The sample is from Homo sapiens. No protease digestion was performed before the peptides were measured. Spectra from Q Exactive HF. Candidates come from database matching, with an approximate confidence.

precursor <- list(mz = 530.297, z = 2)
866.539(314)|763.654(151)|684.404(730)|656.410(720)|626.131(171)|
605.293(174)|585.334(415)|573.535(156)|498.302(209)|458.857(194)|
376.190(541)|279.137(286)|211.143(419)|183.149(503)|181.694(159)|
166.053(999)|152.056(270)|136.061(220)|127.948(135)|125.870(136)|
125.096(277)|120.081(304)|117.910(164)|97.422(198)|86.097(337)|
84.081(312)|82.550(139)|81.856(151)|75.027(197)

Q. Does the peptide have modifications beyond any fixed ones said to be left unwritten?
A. Yes, as follows: oxidation on M9.

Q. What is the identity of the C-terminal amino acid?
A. Methionine, M.

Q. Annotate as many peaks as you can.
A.
- 86.10: imm. L/I
- 166.05: y1
- 279.14: y2
- 376.19: y3
- 498.30: b4
- 585.33: b5
- 656.41: a6
- 684.40: b6

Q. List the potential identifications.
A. RLIDSVPLM[Oxidation]
Probability: 99%